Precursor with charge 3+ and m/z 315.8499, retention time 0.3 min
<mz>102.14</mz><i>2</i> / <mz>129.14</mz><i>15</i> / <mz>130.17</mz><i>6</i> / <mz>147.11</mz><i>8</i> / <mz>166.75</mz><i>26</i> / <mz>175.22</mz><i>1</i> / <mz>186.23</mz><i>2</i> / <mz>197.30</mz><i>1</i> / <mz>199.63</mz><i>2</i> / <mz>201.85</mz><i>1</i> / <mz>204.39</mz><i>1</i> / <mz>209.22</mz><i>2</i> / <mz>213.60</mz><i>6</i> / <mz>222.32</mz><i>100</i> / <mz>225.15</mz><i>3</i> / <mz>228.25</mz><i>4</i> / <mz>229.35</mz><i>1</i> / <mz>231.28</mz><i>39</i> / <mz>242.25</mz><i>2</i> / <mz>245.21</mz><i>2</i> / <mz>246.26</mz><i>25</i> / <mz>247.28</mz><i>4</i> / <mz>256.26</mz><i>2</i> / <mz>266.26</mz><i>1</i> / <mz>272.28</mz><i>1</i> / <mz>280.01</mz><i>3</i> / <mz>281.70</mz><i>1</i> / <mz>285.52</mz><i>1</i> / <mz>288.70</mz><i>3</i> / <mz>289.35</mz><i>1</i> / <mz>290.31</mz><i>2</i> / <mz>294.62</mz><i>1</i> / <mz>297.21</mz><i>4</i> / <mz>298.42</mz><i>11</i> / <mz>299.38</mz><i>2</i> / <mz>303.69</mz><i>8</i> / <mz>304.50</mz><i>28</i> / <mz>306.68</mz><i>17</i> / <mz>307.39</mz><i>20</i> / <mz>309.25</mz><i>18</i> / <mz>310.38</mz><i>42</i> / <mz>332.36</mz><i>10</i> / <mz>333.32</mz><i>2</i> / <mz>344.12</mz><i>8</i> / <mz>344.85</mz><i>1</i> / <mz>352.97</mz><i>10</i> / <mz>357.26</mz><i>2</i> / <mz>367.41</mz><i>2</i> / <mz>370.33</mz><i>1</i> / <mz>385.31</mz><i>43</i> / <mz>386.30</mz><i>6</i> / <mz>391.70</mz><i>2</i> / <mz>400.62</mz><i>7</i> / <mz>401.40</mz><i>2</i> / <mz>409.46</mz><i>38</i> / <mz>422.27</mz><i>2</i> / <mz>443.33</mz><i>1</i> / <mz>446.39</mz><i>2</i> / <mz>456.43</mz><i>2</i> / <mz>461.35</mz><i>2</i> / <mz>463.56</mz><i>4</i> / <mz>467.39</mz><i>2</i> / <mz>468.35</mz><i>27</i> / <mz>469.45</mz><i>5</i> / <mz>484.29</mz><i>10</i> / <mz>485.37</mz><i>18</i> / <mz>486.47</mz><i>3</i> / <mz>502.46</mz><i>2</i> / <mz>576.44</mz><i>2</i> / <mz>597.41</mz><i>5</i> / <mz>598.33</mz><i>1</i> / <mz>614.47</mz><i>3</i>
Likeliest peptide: KIQDEGKK
Confidence: high
Modified residues: none
Monoisotopic mass: 944.5291 Da
Share of listed intensity explained: 48%
Cleavages seen: 6 of 7
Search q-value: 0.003
Fragment assignments: y1 at 147.11; y3 at 332.36; y3^2 at 166.75; y4^2 at 231.28; y5^2 at 288.70; y6^2 at 352.97; y7^2 at 409.46; b2 at 242.25; b4 at 485.37; b5 at 614.47; y1-H2O at 129.14; y4-H2O^2 at 222.32; b4-NH3 at 468.35; b4-NH3 isotope at 469.45; b4 isotope at 486.47

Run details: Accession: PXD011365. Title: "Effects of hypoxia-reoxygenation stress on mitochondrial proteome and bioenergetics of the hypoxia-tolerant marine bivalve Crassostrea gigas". The material is from Magallana gigas. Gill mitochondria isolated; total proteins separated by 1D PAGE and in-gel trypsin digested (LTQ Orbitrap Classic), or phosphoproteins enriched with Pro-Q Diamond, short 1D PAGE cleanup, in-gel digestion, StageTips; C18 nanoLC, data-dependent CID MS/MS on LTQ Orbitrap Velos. Conditions of this sample: material: gill mitochondria. The proteins underwent trypsin digestion. Peptide fragmentation: CID. MS2 resolution: low (0.5 m/z tolerance).